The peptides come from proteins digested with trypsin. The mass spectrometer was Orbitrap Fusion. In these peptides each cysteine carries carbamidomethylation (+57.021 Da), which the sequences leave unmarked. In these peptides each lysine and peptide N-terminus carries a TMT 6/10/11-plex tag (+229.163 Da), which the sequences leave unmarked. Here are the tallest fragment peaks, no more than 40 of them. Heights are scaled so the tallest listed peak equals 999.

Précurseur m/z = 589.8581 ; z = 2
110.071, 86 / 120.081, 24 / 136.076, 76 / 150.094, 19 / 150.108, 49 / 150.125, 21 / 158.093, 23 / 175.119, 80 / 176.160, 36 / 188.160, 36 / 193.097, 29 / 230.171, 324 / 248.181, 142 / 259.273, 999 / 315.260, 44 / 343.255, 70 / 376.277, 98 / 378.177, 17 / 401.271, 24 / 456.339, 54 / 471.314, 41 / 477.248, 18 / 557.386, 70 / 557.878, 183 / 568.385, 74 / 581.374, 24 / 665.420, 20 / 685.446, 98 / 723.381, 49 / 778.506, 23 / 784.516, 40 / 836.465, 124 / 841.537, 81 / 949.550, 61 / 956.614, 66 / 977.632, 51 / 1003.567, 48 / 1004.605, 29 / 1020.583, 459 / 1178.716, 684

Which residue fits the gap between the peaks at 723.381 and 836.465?
Spacing 113.084 -> leucine or isoleucine (L/I), residue mass 113.084.

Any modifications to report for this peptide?
Nope.

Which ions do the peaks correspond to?
y1+: 175.119
y6+: 723.381
y7+: 836.465
b1+: 343.255
b2+: 456.339
b3+: 557.386
b4+: 685.446
b5+: 784.516
b6+: 841.537
b7+: 1004.605
y1-NH3+: 158.093
y3-NH3+: 378.177
y4-NH3+: 477.248
a1+: 315.260
parent+: 1178.716
Y immonium: 136.076
tag ion: 230.171

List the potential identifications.
LLTQVGYR
Match probability: 0.99

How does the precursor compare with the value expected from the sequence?
The theoretical m/z is 589.8584, which gives an error of -0.5 ppm.

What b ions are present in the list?
b1, b2, b3, b4, b5, b6 and b7.

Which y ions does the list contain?
y1, y6 and y7.

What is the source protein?
Putative ABC transporter substrate-binding lipoprotein YhfQ (yhfQ, C0SP94), residues 213 to 220.